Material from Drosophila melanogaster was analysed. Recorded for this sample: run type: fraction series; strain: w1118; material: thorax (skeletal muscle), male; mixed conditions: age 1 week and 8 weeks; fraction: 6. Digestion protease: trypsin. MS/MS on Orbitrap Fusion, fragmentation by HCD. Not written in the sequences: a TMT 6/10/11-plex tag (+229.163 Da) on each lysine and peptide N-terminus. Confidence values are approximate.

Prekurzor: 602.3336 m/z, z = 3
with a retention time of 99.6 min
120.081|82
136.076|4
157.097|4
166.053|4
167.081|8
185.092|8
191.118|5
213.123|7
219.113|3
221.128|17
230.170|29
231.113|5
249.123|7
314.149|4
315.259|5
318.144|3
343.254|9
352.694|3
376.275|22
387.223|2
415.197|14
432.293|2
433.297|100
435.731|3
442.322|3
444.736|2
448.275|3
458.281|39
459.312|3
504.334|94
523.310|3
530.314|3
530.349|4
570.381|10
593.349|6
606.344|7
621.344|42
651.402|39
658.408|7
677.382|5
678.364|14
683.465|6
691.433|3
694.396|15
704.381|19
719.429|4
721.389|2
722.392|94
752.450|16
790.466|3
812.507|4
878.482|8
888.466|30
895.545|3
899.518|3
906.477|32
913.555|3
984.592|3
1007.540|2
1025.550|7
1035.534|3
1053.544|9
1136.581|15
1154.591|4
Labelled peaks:
| m/z | ion |
|---|---|
| 376.275 | y(1) |
| 433.297 | y(2) |
| 504.334 | y(3) |
| 651.402 | y(4) |
| 752.450 | y(5) |
| 899.518 | y(6) |
| 343.254 | b(1) |
| 458.281 | b(2) |
| 621.344 | b(3) |
| 722.392 | b(4) |
| 906.477 | b(6) |
| 1053.544 | b(7) |
| 1154.591 | b(8) |
| 704.381 | b(4)-18 |
| 888.466 | b(6)-18 |
| 1035.534 | b(7)-18 |
| 1136.581 | b(8)-18 |
| 315.259 | a(1) |
| 593.349 | a(3) |
| 694.396 | a(4) |
| 878.482 | a(6) |
| 1025.550 | a(7) |
| 157.097 | PS-28 internal |
| 167.081 | PS-18 internal |
| 185.092 | PS internal |
| 191.118 | FA-28 internal |
| 219.113 | FA internal |
| 221.128 | FT-28 internal |
| 231.113 | FT-18 internal |
| 249.123 | FT internal |
| 120.081 | Imm-F |
| 136.076 | Imm-Y |
| 230.170 | intact tag |
Sequence: LDYTPSFTFAGK
Certainty: very strong
PTMs: only the fixed ones | Chemical formula: C80[13C]8H131N15[15N]2O23 | Monoisotopic mass: 1803.9813 Da | Matched intensity: 85% | Bonds covered: 10 of 11